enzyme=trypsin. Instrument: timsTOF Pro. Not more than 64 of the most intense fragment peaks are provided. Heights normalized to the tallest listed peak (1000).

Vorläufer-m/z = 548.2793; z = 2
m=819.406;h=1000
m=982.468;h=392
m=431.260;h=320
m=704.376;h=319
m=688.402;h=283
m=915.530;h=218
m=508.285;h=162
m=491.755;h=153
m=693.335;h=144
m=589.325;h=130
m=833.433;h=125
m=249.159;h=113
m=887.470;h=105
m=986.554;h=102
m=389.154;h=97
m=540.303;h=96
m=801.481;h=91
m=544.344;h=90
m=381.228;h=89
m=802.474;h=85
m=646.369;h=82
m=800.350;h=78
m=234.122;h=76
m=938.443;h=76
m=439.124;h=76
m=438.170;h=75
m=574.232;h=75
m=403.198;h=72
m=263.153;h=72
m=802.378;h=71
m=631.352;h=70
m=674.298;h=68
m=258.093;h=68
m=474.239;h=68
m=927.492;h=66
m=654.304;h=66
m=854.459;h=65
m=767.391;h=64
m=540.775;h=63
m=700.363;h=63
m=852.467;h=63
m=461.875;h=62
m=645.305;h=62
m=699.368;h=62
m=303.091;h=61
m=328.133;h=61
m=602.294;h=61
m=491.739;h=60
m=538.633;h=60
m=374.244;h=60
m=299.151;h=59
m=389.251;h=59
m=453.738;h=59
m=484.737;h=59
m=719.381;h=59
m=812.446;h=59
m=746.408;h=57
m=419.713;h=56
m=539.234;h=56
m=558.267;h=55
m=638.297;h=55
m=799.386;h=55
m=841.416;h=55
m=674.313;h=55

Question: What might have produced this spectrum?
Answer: LYDC(cam)IGQVK (confidence 0.99)

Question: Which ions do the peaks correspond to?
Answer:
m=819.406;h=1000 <y7>
m=982.468;h=392 <y8>
m=431.260;h=320 <y4>
m=704.376;h=319 <y6>
m=688.402;h=283 <none>
m=915.530;h=218 <none>
m=508.285;h=162 <none>
m=491.755;h=153 <none>
m=693.335;h=144 <none>
m=589.325;h=130 <none>
m=833.433;h=125 <none>
m=249.159;h=113 <a2>
m=887.470;h=105 <none>
m=986.554;h=102 <none>
m=389.154;h=97 <none>
m=540.303;h=96 <none>
m=801.481;h=91 <none>
m=544.344;h=90 <y5>
m=381.228;h=89 <none>
m=802.474;h=85 <none>
m=646.369;h=82 <none>
m=800.350;h=78 <none>
m=234.122;h=76 <none>
m=938.443;h=76 <none>
m=439.124;h=76 <none>
m=438.170;h=75 <none>
m=574.232;h=75 <none>
m=403.198;h=72 <none>
m=263.153;h=72 <none>
m=802.378;h=71 <y7-NH3>
m=631.352;h=70 <none>
m=674.298;h=68 <none>
m=258.093;h=68 <none>
m=474.239;h=68 <none>
m=927.492;h=66 <none>
m=654.304;h=66 <none>
m=854.459;h=65 <none>
m=767.391;h=64 <none>
m=540.775;h=63 <none>
m=700.363;h=63 <none>
m=852.467;h=63 <none>
m=461.875;h=62 <none>
m=645.305;h=62 <none>
m=699.368;h=62 <none>
m=303.091;h=61 <none>
m=328.133;h=61 <none>
m=602.294;h=61 <none>
m=491.739;h=60 <y8²⁺>
m=538.633;h=60 <none>
m=374.244;h=60 <y3>
m=299.151;h=59 <none>
m=389.251;h=59 <none>
m=453.738;h=59 <none>
m=484.737;h=59 <none>
m=719.381;h=59 <none>
m=812.446;h=59 <none>
m=746.408;h=57 <none>
m=419.713;h=56 <none>
m=539.234;h=56 <none>
m=558.267;h=55 <none>
m=638.297;h=55 <none>
m=799.386;h=55 <none>
m=841.416;h=55 <none>
m=674.313;h=55 <none>

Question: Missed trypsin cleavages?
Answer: Missed sites: 0.

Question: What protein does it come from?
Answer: mRNA-decapping enzyme C-terminal domain-containing protein (XAT740_LOCUS33832, A0A815KG54, Adineta ricciae), residues 67 to 75; the same sequence is also encoded elsewhere (other genes: 7).

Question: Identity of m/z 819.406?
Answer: m/z 819.406 is due to y7, that is, the last 7 residues (DCIGQVK), charge 1+.